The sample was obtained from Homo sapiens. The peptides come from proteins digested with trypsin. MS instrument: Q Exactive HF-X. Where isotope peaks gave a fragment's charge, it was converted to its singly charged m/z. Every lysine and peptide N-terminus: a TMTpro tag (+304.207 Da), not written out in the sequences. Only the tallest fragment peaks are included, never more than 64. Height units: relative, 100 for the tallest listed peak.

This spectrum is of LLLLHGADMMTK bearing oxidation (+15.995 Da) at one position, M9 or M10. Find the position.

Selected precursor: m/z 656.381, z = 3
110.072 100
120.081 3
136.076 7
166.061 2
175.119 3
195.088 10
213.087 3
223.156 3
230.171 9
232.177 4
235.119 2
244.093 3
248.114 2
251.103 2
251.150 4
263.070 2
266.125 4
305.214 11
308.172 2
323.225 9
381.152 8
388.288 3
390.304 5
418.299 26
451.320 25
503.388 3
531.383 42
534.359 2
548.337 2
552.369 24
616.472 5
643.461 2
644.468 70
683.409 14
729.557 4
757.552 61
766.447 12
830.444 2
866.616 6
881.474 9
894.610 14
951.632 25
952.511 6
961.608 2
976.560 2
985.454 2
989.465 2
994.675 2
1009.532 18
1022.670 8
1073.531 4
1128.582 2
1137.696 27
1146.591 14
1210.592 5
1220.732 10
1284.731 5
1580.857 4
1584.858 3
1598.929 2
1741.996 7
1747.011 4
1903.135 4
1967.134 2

The site turns out to be M9: LLLLHGADM(ox)MTK. The observation of y3 at 683.409 and b9 at 1284.731 is consistent with M9 and inconsistent with M10.

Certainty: almost certain
Assigned peaks: 110.072 is immonium H; 644.468 is b3; 757.552 is b4; 531.383 is b2; 1137.696 is b8; 418.299 is b1; 951.632 is b6; 451.320 is y1; 552.369 is y2; 1009.532 is y7-CH4SO; 894.610 is b5; 1146.591 is y8-CH4SO; 683.409 is y3; 766.447 is y4-CH4SO; 305.214 is cleaved tag; 1220.732 is b9-CH4SO; 195.088 is internal-HG; 881.474 is y5-CH4SO; 381.152 is internal-HGAD; 1022.670 is b7; 866.616 is a5; 952.511 is y6-CH4SO; 390.304 is a1; 1284.731 is b9; 616.472 is a3; 1210.592 is y8; 729.557 is a4; 251.150 is internal-LH; 1073.531 is y7; 266.125 is internal-HGA; 244.093 is internal-GAD; 503.388 is a2; 223.156 is internal-LH-CO; 1967.134 is precursor; 994.675 is a7; 830.444 is y4; 263.070 is internal-DM(ox); 308.172 is internal-LHG; 534.359 is y2-H2O